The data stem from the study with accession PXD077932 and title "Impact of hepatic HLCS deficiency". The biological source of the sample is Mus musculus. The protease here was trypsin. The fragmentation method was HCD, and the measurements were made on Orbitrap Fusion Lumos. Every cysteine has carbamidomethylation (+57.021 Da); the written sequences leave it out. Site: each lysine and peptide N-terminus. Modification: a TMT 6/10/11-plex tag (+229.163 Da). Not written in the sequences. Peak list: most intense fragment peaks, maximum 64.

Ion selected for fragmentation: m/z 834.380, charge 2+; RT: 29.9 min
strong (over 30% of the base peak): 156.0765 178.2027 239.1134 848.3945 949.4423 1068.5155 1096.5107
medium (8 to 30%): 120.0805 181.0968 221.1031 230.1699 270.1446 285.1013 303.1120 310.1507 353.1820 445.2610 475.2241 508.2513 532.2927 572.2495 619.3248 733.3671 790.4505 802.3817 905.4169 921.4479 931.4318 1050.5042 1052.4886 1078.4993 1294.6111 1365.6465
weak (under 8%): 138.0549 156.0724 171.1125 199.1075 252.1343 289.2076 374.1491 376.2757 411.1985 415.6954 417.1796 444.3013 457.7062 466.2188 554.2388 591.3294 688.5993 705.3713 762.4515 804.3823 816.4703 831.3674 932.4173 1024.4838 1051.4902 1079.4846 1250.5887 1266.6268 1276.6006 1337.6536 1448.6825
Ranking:
#1 SQSSNDTFPTAM(+15.99)H (almost certain, 99%)
Chemical formula: C66[13C]4H107N18[15N]O26S
Monoisotopic mass: 1666.7460 Da
Bonds covered: 10 of 12
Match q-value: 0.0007
Organism: Mus musculus
Neutral mass: 1666.745 Da
Residues the ladder does not order: S1-Q2, P9-T10
Annotated peaks: {"y1": 156.0765, "y2": 303.1120, "y3": 374.1491, "y5": 572.2495, "b2": 445.2610, "b3": 532.2927, "b4": 619.3248, "b5": 733.3671, "b6": 848.3945, "b7": 949.4423, "b8": 1096.5107, "b10": 1294.6111, "b11": 1365.6465, "y2-CH4SO": 239.1134, "y2-H2O": 285.1013, "y3-CH4SO": 310.1507, "y4-CH4SO": 411.1985, "y5-CH4SO": 508.2513, "y5-H2O": 554.2388, "b6-NH3": 831.3674, "b7-H2O": 931.4318, "b7-NH3": 932.4173, "b8-H2O": 1078.4993, "b8-NH3": 1079.4846, "b10-H2O": 1276.6006, "b12-CH4SO": 1448.6825, "a1": 289.2076, "a4": 591.3294, "a5": 705.3713, "a7": 921.4479, "a8": 1068.5155, "a11": 1337.6536, "precursor-CH4SO++": 802.3817, "int. PT-CO": 171.1125, "int. PT-H2O": 181.0968, "int. PT": 199.1075, "int. PTA-H2O": 252.1343, "int. PTA": 270.1446, "int. PTAM(+15.99)": 417.1796, "imm(F)": 120.0805, "tag ion": 230.1699}